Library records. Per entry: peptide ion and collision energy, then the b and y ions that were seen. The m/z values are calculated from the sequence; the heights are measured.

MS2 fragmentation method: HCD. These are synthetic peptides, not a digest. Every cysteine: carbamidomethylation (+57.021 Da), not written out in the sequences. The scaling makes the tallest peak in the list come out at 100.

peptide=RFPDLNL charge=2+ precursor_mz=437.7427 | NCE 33
132.102 9.0% [y1], 246.145 3.0% [y2], 304.177 12.0% [b2], 516.257 100.0% [b4],
629.341 21.0% [b5], 743.383 19.0% [b6]

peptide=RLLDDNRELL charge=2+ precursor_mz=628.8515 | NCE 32
132.102 4.0% [y1], 245.186 7.0% [y2], 270.192 4.0% [b2], 383.277 7.0% [b3],
442.241 18.0% [b7²⁺], 498.303 53.0% [b4], 506.762 24.0% [b8²⁺], 530.330 2.0% [y4],
563.304 18.0% [b9²⁺], 613.330 92.0% [b5], 644.373 100.0% [y5], 727.373 6.0% [b6],
759.400 51.0% [y6], 874.427 7.0% [y7], 987.511 11.0% [y8], 1100.595 14.0% [y9]

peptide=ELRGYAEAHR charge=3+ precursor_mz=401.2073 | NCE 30
156.593 20.0% [y2²⁺], 175.119 50.0% [y1], 192.111 27.0% [y3²⁺], 256.632 6.0% [y4²⁺],
292.151 8.0% [y5²⁺], 312.178 49.0% [y2], 383.215 100.0% [y3], 456.257 10.0% [b4],
480.244 14.0% [y8²⁺], 512.258 72.0% [y4], 536.786 18.0% [y9²⁺], 583.295 28.0% [y5],
619.320 36.0% [b5], 690.357 44.0% [b6], 819.400 20.0% [b7]

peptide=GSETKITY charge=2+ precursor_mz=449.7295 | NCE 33
145.061 29.0% [b2], 182.081 100.0% [y1], 274.103 3.0% [b3], 283.129 33.0% [y2],
313.181 2.0% [y5²⁺], 359.193 10.0% [b7²⁺], 375.151 10.0% [b4], 396.213 4.0% [y3],
503.246 6.0% [b5], 524.308 12.0% [y4], 616.330 14.0% [b6], 625.356 27.0% [y5],
717.378 9.0% [b7], 754.398 8.0% [y6]

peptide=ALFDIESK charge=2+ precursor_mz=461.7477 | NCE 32
147.113 7.0% [y1], 185.128 32.0% [b2], 234.145 48.0% [y2], 332.197 1.0% [b3],
363.187 22.0% [y3], 369.687 3.0% [y6²⁺], 447.224 1.0% [b4], 476.271 37.0% [y4],
591.298 44.0% [y5], 738.367 100.0% [y6], 851.451 4.0% [y7]

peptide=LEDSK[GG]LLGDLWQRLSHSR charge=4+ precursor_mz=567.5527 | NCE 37
175.119 18.0% [y1], 243.134 16.0% [b2], 262.151 2.0% [y2], 358.161 4.0% [b3],
378.217 2.0% [y6²⁺], 399.210 3.0% [y3], 442.246 4.0% [y7²⁺], 445.193 4.0% [b4],
486.242 3.0% [y4], 535.286 11.0% [y8²⁺], 591.828 40.0% [y9²⁺], 599.326 4.0% [y5],
649.342 16.0% [y10²⁺], 677.852 100.0% [y11²⁺], 687.331 5.0% [b5], 734.394 63.0% [y12²⁺],
790.936 41.0% [y13²⁺], 800.415 5.0% [b6]

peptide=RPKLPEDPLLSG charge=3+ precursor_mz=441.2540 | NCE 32
163.071 100.0% [y2], 248.174 3.0% [b4²⁺], 254.161 13.0% [b2], 276.155 2.0% [y3],
296.700 3.0% [b5²⁺], 361.221 40.0% [b6²⁺], 382.256 8.0% [b3], 418.735 42.0% [b7²⁺],
467.261 52.0% [b8²⁺], 495.340 17.0% [b4], 523.803 70.0% [b9²⁺], 580.345 6.0% [b10²⁺],
592.393 6.0% [b5], 721.436 30.0% [b6], 836.462 39.0% [b7], 933.515 5.0% [b8],
1046.599 10.0% [b9]

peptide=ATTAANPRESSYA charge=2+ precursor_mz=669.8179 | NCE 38
173.092 52.0% [b2], 253.118 21.0% [y2], 274.140 9.0% [b3], 345.177 10.0% [b4],
405.193 1.0% [y7²⁺], 416.214 3.0% [b5], 530.257 2.0% [b6], 712.326 6.0% [y6],
783.411 2.0% [b8], 809.379 100.0% [y7], 912.453 2.0% [b9], 923.422 65.0% [y8],
994.459 86.0% [y9], 999.485 3.0% [b10], 1065.496 46.0% [y10], 1086.517 10.0% [b11],
1166.544 34.0% [y11], 1267.591 2.0% [y12]

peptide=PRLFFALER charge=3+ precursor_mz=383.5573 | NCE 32
175.119 68.0% [y1], 184.126 3.0% [b3²⁺], 209.126 4.0% [y3²⁺], 254.161 48.0% [b2],
257.660 4.0% [b4²⁺], 304.162 45.0% [y2], 331.195 1.0% [b5²⁺], 367.245 30.0% [b3],
417.246 87.0% [y3], 488.283 100.0% [y4], 514.314 93.0% [b4], 526.306 3.0% [y8²⁺],
635.351 21.0% [y5], 661.382 31.0% [b5], 732.419 10.0% [b6], 782.420 1.0% [y6]

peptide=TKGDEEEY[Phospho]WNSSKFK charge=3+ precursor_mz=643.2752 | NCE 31
147.113 19.0% [y1], 230.150 33.0% [b2], 294.181 26.0% [y2], 298.674 4.0% [y5²⁺],
355.695 3.0% [y6²⁺], 402.198 7.0% [b4], 422.276 4.0% [y3], 448.735 10.0% [y7²⁺],
509.308 22.0% [y4], 531.241 4.0% [b5], 570.250 12.0% [y8²⁺], 596.340 55.0% [y5],
634.771 13.0% [y9²⁺], 660.284 14.0% [b6], 666.743 3.0% [b10²⁺], 699.292 7.0% [y10²⁺],
710.383 50.0% [y6], 763.814 9.0% [y11²⁺], 789.326 25.0% [b7], 821.327 3.0% [y12²⁺],
849.838 100.0% [y13²⁺], 896.462 31.0% [y7], 1032.356 40.0% [b8], 1139.492 17.0% [y8],
1218.435 4.0% [b9], 1268.535 4.0% [y9]

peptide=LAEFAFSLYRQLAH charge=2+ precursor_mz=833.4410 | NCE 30
156.077 75.0% [y1], 185.128 28.0% [b2], 227.114 24.0% [y2], 314.171 28.0% [b3],
340.198 18.0% [y3], 461.239 7.0% [b4], 468.257 100.0% [y4], 532.277 7.0% [b5],
603.325 5.0% [y10²⁺], 624.358 7.0% [y5], 676.859 8.0% [y11²⁺], 741.380 10.0% [y12²⁺],
776.899 7.0% [y13²⁺], 787.421 16.0% [y6], 900.505 11.0% [y7], 987.537 30.0% [y8],
1134.605 30.0% [y9], 1198.625 7.0% [b10], 1205.643 21.0% [y10], 1326.684 8.0% [b11],
1352.711 10.0% [y11], 1439.768 10.0% [b12], 1510.805 21.0% [b13]

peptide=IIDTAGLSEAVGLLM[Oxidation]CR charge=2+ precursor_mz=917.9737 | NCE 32
175.119 8.0% [y1], 227.175 34.0% [b2], 335.150 14.0% [y2], 342.202 29.0% [b3],
443.250 18.0% [b4], 482.185 25.0% [y3], 514.287 7.0% [b5], 571.309 41.0% [b6],
595.269 32.0% [y4], 684.393 13.0% [b7], 708.353 15.0% [y5], 765.375 100.0% [y6],
771.425 2.0% [b8], 864.443 44.0% [y7], 900.467 4.0% [b9], 935.480 49.0% [y8],
971.504 4.0% [b10], 1064.523 36.0% [y9], 1070.573 2.0% [b11], 1127.594 2.0% [b12],
1151.555 99.0% [y10], 1240.678 2.0% [b13], 1264.639 20.0% [y11], 1321.660 66.0% [y12],
1392.697 22.0% [y13], 1493.745 8.0% [y14], 1608.772 16.0% [y15]

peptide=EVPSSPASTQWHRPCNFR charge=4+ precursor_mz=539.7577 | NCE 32
175.119 7.0% [y1], 229.118 19.0% [b2], 322.187 2.0% [y2], 329.496 2.0% [y7³⁺],
347.160 2.0% [y5²⁺], 391.523 1.0% [y8³⁺], 413.203 1.0% [b4], 425.211 9.0% [y6²⁺],
467.891 4.0% [y10³⁺], 493.741 26.0% [y7²⁺], 496.902 5.0% [y11³⁺], 520.581 4.0% [y12³⁺],
520.923 3.0% [b14³⁺], 552.932 86.0% [y13³⁺], 574.267 1.0% [b15³⁺], 581.943 30.0% [y14³⁺],
586.780 43.0% [y8²⁺], 610.953 10.0% [y15³⁺], 643.304 32.0% [y16³⁺], 650.809 26.0% [y9²⁺],
693.314 7.0% [y5], 701.333 17.0% [y10²⁺], 744.849 48.0% [y11²⁺], 780.368 40.0% [y12²⁺],
780.881 32.0% [b14²⁺], 828.894 100.0% [y13²⁺], 872.410 48.0% [y14²⁺], 915.926 47.0% [y15²⁺],
964.453 3.0% [y16²⁺]

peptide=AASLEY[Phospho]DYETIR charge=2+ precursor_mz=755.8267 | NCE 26
143.081 13.0% [b2], 175.119 18.0% [y1], 230.114 35.0% [b3], 288.203 11.0% [y2],
343.198 10.0% [b4], 389.251 31.0% [y3], 472.240 9.0% [b5], 518.293 20.0% [y4],
584.732 33.0% [y8²⁺], 641.274 82.0% [y9²⁺], 681.357 26.0% [y5], 684.790 64.0% [y10²⁺],
715.270 2.0% [b6], 720.308 11.0% [y11²⁺], 796.384 35.0% [y6], 830.297 6.0% [b7],
993.360 1.0% [b8], 1039.413 100.0% [y7], 1122.403 1.0% [b9], 1168.456 100.0% [y8],
1281.540 17.0% [y9], 1368.572 14.0% [y10]